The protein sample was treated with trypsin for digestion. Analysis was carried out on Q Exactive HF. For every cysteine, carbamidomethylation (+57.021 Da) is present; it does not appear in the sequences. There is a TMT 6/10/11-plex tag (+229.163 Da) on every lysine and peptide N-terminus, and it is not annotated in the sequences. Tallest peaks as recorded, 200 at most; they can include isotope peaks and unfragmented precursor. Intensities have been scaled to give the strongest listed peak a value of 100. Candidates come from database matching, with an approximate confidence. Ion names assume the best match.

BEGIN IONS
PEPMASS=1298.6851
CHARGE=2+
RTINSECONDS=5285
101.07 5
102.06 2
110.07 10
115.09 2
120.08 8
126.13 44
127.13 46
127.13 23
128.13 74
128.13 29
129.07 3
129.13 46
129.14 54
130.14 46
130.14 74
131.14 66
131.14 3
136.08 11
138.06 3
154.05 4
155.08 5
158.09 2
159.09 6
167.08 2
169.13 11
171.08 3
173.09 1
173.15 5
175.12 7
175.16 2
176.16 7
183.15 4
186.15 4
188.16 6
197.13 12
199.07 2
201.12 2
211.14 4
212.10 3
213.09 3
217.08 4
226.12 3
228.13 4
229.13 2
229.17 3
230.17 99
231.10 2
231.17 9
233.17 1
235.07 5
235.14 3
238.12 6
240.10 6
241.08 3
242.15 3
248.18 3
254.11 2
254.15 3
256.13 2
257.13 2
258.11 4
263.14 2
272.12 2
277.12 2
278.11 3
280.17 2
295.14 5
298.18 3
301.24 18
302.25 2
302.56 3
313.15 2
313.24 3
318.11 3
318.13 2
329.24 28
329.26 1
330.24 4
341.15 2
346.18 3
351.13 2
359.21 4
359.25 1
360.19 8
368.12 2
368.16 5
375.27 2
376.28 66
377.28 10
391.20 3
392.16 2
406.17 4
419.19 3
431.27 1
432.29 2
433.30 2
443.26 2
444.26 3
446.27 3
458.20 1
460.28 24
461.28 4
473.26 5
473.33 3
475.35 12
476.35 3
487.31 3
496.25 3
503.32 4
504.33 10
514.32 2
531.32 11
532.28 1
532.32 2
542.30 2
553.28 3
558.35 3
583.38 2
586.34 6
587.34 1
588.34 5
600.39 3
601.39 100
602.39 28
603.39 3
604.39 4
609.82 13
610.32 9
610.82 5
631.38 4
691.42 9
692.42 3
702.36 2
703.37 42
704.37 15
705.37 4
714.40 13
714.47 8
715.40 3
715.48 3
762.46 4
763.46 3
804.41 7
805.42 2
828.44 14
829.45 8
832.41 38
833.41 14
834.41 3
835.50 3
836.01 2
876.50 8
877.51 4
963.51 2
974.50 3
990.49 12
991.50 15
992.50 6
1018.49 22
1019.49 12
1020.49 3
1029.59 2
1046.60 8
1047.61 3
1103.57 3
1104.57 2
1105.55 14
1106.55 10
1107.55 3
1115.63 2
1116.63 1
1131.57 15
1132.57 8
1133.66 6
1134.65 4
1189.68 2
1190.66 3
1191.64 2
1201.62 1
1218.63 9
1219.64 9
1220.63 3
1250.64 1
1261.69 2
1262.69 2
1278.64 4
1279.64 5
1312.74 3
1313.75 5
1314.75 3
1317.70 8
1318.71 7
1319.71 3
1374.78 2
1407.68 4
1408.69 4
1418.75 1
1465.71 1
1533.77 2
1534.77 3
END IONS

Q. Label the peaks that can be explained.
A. y1 +K (376.28) | y2 +Q (504.33) | y3 +P (601.39) | y4 +I (714.47) | y9 (1189.68) | b1 +V (329.24) | b2 +M (460.28) | b3 +A (531.32) | b4 +G (588.34) | b5 +D (703.37) | b6 +E (832.41) | b7 +W (1018.49) | b8 +L (1131.57) | b9 +F (1278.64) | b10 +E (1407.68) | y1-NH3 (359.25) | y2-NH3 (487.31) | y3-H2O (583.38) | y8-NH3 (1115.63) | y9-H2O++ (586.34) | a1 (301.24) | a2 (432.29) | a3 (503.32) | a6 (804.41) | a7 (990.49) | a8 (1103.57) | a9 (1250.64) | int(AG) (129.07) | int(GP) (155.08) | int(IP-CO) (183.15) | int(IP) (211.14) | int(GPG) (212.10) | int(PQ) (226.12) | int(PGT-H2O) (238.12) | int(PGT) (256.13) | int(FE) (277.12) | int(GPGT) (313.15) | int(EGPG) (341.15) | int(PGTY) (419.19) | int(PGTYI) (532.28) | imm. Q (101.07) | imm. E (102.06) | imm. F (120.08) | imm. Y (136.08) | imm. W (159.09) | whole tag (230.17) | tag reporter (126.13) | tag reporter (127.13) | tag reporter (127.13) | tag reporter (128.13) | tag reporter (128.13) | tag reporter (129.13) | tag reporter (129.14) | tag reporter (130.14) | tag reporter (130.14) | tag reporter (131.14) | tag reporter (131.14) | whole tag isotope (231.17) | a1 isotope (302.25) | b1 isotope (330.24) | y1 isotope (377.28) | b2 isotope (461.28) | b3 isotope (532.32) | y3 isotope (602.39) | y3 2nd isotope (603.39) | b5 isotope (704.37) | b5 2nd isotope (705.37) | y4 isotope (715.48) | a6 isotope (805.42) | b6 isotope (833.41) | b6 2nd isotope (834.41) | b7 isotope (1019.49) | b7 2nd isotope (1020.49) | a8 isotope (1104.57) | y8-NH3 isotope (1116.63) | b8 isotope (1132.57) | b9 isotope (1279.64) | b10 isotope (1408.69)

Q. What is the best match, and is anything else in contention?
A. VMAGDEWLFEGPGTYIPQK 99%

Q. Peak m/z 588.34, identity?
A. m/z 588.34 is assigned as b4, that is, the first 4 residues (VMAG), charge 1+.

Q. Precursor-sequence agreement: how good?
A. The error is +4.1 ppm, given a calculated m/z of 1298.6797.

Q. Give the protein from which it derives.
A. Major vault protein (Mvp, Q9EQK5), residues 137 to 155.

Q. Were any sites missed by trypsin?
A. Zero missed sites.